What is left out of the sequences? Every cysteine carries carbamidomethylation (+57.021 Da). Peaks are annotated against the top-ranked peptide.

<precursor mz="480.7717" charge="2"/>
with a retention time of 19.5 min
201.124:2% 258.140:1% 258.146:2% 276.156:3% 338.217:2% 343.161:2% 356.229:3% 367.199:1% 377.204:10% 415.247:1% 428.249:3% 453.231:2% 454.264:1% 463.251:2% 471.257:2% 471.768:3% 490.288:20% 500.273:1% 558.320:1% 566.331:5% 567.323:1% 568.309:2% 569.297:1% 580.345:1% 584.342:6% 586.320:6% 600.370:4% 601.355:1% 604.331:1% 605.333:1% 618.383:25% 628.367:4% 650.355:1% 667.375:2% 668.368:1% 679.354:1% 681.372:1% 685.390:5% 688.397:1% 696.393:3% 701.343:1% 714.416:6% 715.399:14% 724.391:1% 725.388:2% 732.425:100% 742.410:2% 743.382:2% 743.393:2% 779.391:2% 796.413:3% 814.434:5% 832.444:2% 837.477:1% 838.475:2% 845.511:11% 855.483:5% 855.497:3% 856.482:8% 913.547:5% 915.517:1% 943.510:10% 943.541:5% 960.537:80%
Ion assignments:
276.156  y2
377.204  y3
490.288  y4
618.383  y5
732.425  y6
845.511  y7
343.161  b3
471.257  b4
584.342  b5
685.390  b6
814.434  b7
258.146  y2-H2O
600.370  y5-H2O
601.355  y5-NH3
714.416  y6-H2O
715.399  y6-NH3
566.331  b5-H2O
667.375  b6-H2O
668.368  b6-NH3
201.124  a2
471.768  precursor-H2O 2+
960.537  precursor
356.229  internal INK
Candidate: DINKLTEK
Reliability: 0.99
PTMs: none; Molecular formula: C41H73N11O15; Precursor mass error: +0.1 ppm; Intensity explained: 76%; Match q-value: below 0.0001; Measured neutral mass: 959.529 Da

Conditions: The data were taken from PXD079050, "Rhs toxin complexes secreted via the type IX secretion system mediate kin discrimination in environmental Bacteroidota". This sample is of Chryseobacterium nematophagum origin. The sample: material: culture supernatant (secreted proteins); genotype: wild type; time: overnight culture; extract: TCA precipitation. Protease: trypsin. The spectra were recorded on timsTOF HT.